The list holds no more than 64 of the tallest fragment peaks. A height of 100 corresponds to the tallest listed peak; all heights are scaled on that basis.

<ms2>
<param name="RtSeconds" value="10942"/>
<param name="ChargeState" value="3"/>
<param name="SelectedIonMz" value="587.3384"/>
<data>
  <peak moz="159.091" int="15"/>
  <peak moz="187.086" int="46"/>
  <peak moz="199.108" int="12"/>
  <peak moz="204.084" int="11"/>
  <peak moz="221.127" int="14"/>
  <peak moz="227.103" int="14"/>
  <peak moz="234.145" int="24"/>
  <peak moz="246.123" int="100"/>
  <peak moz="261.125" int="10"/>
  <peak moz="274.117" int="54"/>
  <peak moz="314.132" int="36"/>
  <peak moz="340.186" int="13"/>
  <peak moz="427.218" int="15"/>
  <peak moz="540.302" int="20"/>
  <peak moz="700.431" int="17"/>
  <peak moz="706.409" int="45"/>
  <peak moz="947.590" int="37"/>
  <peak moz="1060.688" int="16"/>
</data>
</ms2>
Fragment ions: y2 +SK (234.145); y6 (706.409); y8 +LK (947.590); y9 +I (1060.688); y12²⁺ +PEL (700.431); b2 +SW (274.117); a2 (246.123); PE-CO internal (199.108); PE internal (227.103); PY internal (261.125); SPE internal (314.132); PEL internal (340.186); SPEL internal (427.218); imm W (159.091)
Possible identities:
1. SWSPELILKPYIVSK [uncertain, 45%]
2. SWSPELIIKPYIVSK [uncertain, 45%]
Measured neutral mass: 1758.993 Da

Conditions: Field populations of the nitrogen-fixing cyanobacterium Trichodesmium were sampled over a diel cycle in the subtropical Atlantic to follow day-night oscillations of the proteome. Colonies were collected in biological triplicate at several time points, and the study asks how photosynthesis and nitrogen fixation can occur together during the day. Conditions of this sample: organism: Trichodesmium; material: colonies of mixed morphology; setting: open ocean surface, subtropical Atlantic; extract: SDS protein extract, tryptic digest. The digest was prepared with trypsin. Mass spectrometer used: Q Exactive HF.